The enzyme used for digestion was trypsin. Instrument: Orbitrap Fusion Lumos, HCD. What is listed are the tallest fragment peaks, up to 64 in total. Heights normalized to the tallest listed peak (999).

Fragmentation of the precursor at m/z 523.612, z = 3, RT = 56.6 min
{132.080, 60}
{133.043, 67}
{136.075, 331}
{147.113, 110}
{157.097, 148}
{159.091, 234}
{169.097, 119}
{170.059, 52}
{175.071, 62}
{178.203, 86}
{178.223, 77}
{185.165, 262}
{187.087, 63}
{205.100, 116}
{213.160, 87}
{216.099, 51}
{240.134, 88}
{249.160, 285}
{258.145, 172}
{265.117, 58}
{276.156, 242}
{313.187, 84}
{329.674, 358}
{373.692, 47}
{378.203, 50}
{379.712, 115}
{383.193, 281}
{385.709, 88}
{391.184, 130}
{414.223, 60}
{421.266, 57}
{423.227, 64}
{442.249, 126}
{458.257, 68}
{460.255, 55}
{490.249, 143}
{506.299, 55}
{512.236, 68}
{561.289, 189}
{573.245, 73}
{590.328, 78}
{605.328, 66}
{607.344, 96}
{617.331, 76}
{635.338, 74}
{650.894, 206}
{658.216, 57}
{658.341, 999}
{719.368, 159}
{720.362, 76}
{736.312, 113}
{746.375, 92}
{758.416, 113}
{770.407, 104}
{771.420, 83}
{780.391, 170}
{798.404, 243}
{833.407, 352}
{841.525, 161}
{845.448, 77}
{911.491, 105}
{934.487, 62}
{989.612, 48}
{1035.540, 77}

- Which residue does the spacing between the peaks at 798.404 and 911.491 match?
  Between the peaks lies a gap of 113.087, matching leucine or isoleucine (L/I), for which the residue mass is 113.084.

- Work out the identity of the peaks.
  m/z 147.113: y1 +K
m/z 276.156: y2 +E
m/z 391.184: y3 +D
m/z 490.249: y4 +V
m/z 561.289: y5 +A
m/z 658.341: y6 +P
m/z 329.674: y6^2+
m/z 771.420: y7 +L
m/z 934.487: y8 +Y
m/z 1035.540: y9 +T
m/z 635.338: b5
m/z 798.404: b6 +Y
m/z 911.491: b7 +L
m/z 258.145: y2-18
m/z 187.087: y3-18^2+
m/z 719.368: y12-18^2+
m/z 617.331: b5-18
m/z 780.391: b6-18
m/z 249.160: a2
m/z 378.203: a3
m/z 607.344: a5
m/z 770.407: a6
m/z 169.097: PA internal
m/z 265.117: TY internal
m/z 383.193: PAVD internal
m/z 506.299: KTYL internal
m/z 512.236: PAVDE internal
m/z 136.075: Imm-Y

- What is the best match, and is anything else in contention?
  LYEKTYLPAVDEK (99%)

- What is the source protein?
  Apolipoprotein C-II (APOC2, A0A5F8ALU5), residues 141 to 153; it is shared, with other genes numbering 1.

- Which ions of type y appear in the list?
  y1, y2, y3, y4, y5, y6, y7, y8 and y9.

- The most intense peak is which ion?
  The signal at m/z 658.341 corresponds to y6, namely the last 6 residues (PAVDEK), charge 1+.